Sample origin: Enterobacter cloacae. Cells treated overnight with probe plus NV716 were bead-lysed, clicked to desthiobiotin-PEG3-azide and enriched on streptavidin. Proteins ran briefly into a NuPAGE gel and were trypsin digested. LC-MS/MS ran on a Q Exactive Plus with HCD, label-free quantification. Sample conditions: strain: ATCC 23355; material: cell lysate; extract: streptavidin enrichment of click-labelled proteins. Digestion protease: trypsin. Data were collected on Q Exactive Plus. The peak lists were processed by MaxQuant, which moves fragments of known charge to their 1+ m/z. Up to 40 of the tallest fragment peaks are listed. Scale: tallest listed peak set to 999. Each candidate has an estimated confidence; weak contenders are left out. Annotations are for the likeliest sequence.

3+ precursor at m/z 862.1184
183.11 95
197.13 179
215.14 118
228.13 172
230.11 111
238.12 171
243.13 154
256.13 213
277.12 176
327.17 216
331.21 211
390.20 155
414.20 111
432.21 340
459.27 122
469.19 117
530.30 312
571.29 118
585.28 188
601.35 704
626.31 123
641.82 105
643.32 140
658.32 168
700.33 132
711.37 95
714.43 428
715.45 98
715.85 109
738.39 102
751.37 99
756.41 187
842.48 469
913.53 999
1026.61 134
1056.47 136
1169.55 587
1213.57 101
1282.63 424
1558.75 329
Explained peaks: y3 (331.21), y4 (459.27), y5 (530.30), y6 (601.35), y7 (714.43), y8 (842.48), y9 (913.53), y10 (1026.61), b6 (658.32), b10 (1056.47), b11 (1169.55), b11++ (585.28), b12 (1282.63), b12++ (641.82), b14 (1558.75), internal EI-CO (215.14), internal EI (243.13), internal FE (277.12), internal LFE (390.20)
Putative peptide: GEEVSRPADDILFEIAQLAAQGVR
How sure: 0.98
PTMs: none | Elemental formula: C112H182N32O38 | Share of listed intensity explained: 66% | Backbone bonds with an ion: 12 of 23 | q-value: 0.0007 | Source protein: tRNA-2-methylthio-N(6)-dimethylallyladenosine synthase (miaB, A0A2J0NT78) | Protein positions: 171-194 | Precursor neutral mass: 2583.333 Da | Order not fixed by the main ion series: G1-R6, P7-D10, F13-E14, G22-R24